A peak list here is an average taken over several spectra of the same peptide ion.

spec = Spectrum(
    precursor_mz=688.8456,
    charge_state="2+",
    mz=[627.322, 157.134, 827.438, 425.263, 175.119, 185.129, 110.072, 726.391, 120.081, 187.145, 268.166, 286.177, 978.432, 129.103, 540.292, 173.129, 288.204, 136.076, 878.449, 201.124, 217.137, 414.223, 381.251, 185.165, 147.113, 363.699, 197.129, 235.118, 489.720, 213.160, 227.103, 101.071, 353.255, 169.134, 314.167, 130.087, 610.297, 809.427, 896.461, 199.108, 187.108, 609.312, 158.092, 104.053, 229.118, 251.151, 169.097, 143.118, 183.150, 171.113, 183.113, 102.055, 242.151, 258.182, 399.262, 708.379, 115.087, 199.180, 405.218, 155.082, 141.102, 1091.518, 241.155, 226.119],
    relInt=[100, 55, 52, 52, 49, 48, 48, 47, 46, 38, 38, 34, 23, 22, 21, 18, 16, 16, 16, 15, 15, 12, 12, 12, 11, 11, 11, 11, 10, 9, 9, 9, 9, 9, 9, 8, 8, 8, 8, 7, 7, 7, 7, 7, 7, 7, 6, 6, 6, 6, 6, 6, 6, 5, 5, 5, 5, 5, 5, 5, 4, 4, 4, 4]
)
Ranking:
1. ALTIC(triox)TVSDHIR - 0.99
Elemental formula: C56H97N17O21S
Calculated monoisotopic mass: 1375.6766 Da
Share of listed intensity explained: 68%
Organism: Escherichia coli
Residues the ladder does not order: A1-L2
Matched peaks: 110.072: imm(H) | 157.134: a2 | 158.092: y1-NH3 | 169.097: internal VS-H2O | 173.129: internal TV-CO | 175.119: y1 | 183.113: internal TV-H2O | 185.129: b2 | 187.108: internal VS | 201.124: internal TV | 251.151: internal HI | 258.182: a3 | 268.166: b3-H2O | 286.177: b3 | 288.204: y2 | 363.699: y6++ | 381.251: b4-H2O | 399.262: b4 | 405.218: y7-H2O++ | 414.223: y7++ | 425.263: y3 | 489.720: y8++ | 540.292: y4 | 609.312: y5-H2O | 610.297: y5-NH3 | 627.322: y5 | 708.379: y6-H2O | 726.391: y6 | 809.427: y7-H2O | 827.438: y7 | 978.432: y8 | 1091.518: y9

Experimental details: Biological source: Escherichia coli. The method of fragmentation was HCD.